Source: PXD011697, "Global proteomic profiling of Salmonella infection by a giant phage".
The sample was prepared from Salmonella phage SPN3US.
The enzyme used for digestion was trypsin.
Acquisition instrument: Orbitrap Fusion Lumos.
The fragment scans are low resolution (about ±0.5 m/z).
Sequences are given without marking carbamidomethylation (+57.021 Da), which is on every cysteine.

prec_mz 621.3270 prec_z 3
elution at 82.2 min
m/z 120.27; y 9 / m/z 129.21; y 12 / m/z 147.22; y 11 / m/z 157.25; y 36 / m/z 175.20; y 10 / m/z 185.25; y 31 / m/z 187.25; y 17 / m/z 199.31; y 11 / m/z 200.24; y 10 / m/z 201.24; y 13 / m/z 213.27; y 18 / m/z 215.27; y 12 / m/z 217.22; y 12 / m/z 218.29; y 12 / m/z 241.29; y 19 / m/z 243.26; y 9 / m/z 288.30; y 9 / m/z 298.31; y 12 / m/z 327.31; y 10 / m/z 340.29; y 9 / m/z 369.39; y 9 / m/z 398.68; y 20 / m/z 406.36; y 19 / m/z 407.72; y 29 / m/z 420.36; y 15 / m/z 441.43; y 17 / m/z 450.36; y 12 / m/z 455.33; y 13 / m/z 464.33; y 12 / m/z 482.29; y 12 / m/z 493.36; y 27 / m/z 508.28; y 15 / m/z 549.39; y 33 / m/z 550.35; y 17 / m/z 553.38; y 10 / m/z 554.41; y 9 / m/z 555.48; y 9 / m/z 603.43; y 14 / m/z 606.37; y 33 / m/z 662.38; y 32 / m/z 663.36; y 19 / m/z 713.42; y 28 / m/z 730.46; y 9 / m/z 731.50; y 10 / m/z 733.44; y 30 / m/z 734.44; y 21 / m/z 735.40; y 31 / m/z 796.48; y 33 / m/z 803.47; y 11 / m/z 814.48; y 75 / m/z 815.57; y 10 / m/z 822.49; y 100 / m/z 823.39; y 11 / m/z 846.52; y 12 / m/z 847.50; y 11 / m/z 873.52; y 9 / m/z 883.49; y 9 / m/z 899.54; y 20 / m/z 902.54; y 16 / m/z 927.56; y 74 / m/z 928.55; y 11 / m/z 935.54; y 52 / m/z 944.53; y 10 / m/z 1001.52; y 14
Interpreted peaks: y1 = 147.22; y2 = 218.29; y3^2+ = 175.20; y4 = 406.36; y5 = 493.36; y6 = 606.37; y7 = 735.40; y8 = 822.49; y9 = 935.54; b2 = 187.25; b7 = 713.42; b8 = 814.48; b9 = 927.56; b9^2+ = 464.33; y1-H2O = 129.21; b8-H2O = 796.48; b9-H2O^2+ = 455.33; b11-H2O^2+ = 555.48; b8 isotope = 815.57; y8 isotope = 823.39; b9 isotope = 928.55
Putative peptide: VSRPSADTIISELSGMAK (very high, 99%)
Calculated monoisotopic mass: 1860.9615 Da
Bond coverage: 12 of 17
Measured neutral mass: 1860.959 Da
Order not shown by the fragments: V1-S2, R3-D7